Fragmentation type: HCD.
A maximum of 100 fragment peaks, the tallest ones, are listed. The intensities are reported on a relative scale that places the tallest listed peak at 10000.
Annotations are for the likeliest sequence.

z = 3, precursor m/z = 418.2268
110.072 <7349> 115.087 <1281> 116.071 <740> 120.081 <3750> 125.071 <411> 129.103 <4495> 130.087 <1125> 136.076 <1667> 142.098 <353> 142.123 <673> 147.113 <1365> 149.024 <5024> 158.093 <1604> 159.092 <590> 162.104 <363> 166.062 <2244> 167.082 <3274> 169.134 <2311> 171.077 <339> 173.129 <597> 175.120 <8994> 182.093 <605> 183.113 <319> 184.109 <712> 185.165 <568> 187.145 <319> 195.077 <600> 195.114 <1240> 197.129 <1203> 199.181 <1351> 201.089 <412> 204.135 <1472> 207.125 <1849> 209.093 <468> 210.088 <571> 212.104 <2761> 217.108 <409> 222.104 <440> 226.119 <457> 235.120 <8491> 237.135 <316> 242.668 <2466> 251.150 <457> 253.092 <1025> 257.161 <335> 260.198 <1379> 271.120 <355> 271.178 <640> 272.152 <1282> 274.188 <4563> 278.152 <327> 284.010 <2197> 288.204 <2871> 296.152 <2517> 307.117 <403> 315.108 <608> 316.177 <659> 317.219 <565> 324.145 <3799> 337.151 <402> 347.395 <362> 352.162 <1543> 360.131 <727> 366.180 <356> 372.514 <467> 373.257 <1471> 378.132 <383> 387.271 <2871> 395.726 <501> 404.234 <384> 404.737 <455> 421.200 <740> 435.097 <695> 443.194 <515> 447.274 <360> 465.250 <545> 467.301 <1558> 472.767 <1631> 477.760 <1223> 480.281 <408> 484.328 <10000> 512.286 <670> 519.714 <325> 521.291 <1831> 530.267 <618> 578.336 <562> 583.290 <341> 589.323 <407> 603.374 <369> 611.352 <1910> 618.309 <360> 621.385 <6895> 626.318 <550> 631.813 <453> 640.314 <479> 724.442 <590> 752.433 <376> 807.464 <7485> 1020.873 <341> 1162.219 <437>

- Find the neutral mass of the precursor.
  The calculation (m/z − 1.00728) × 3 returns 1251.659 Da.

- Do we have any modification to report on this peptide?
  No modifications to list.

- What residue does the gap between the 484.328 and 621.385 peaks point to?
  The residue mass of histidine (H) is 137.059, which matches the gap of 137.057.

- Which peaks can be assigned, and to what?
  y1 at 175.12, y2 at 288.20, y3 at 387.27, y4 at 484.33, y4++ at 242.67, y5 at 621.39, y6 at 807.46, y6++ at 404.23, y7++ at 472.77, y8++ at 521.29, b2 at 212.10, y1-NH3 at 158.09, y2-NH3 at 271.18, y4-NH3 at 467.30, y6-NH3++ at 395.73, b2-NH3 at 195.08, a2 at 184.11, int(PV-CO) at 169.13, int(PV) at 197.13, int(PH-CO) at 207.13, int(PH) at 235.12, int(HW-CO) at 296.15, int(HW) at 324.15, int(PHW) at 421.20, int(HPVL) at 447.27, imm(H) at 110.07, imm(W) at 159.09

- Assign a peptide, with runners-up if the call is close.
  PNPHWHPVLR
Certainty: fairly high, 90%

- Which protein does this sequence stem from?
  Alpha-ketoglutarate-dependent dioxygenase alkB homolog 3 (ALKBH3, Q96Q83), residues 150 to 159.